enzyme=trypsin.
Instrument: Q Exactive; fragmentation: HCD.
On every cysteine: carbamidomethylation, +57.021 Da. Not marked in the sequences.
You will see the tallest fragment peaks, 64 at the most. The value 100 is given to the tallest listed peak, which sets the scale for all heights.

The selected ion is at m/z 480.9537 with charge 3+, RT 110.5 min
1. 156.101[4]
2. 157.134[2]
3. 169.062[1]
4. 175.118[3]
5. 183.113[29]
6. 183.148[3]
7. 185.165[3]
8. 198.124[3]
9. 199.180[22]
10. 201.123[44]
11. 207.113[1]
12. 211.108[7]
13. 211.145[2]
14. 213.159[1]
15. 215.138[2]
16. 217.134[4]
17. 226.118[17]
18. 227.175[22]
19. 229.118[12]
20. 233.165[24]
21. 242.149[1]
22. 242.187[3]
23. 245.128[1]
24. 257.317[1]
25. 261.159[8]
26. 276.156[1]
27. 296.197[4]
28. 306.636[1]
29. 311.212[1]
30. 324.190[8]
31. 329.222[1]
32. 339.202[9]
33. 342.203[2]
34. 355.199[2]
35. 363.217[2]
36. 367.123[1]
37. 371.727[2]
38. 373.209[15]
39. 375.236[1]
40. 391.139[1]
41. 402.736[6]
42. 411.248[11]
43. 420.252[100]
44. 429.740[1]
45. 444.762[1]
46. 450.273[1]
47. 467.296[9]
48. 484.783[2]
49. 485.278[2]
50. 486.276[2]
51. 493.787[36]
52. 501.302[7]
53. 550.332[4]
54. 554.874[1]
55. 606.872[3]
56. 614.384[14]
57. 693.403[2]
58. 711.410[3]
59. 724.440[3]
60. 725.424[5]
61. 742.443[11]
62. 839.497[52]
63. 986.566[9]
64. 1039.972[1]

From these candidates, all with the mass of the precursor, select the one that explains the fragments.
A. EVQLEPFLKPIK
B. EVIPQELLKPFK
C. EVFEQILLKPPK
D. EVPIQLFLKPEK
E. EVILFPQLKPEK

Selected: E, EVILFPQLKPEK.

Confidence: 0.99
Annotation:
  185.165 internal-VI-CO
  198.124 internal-PQ-CO
  199.180 internal-IL-CO
  201.123 a2
  211.108 b2-H2O
  213.159 internal-VI
  217.134 internal-FP-CO
  226.118 internal-PQ
  227.175 internal-IL
  229.118 b2
  233.165 internal-LF-CO
  242.149 y4-H2O(2+)
  242.187 internal-LK
  245.128 internal-FP
  261.159 internal-LF
  276.156 y2
  324.190 b3-H2O
  339.202 internal-PQL
  342.203 b3
  355.199 y3-H2O
  363.217 y6-NH3(2+)
  371.727 y6(2+)
  373.209 y3
  411.248 y7-H2O(2+)
  420.252 y7(2+)
  467.296 internal-PQLK
  484.783 y8-H2O(2+)
  485.278 y8-NH3(2+)
  493.787 y8(2+)
  501.302 y4
  550.332 y9(2+)
  606.872 y10(2+)
  614.384 y5
  724.440 y6-H2O
  725.424 y6-NH3
  742.443 y6
  839.497 y7
  986.566 y8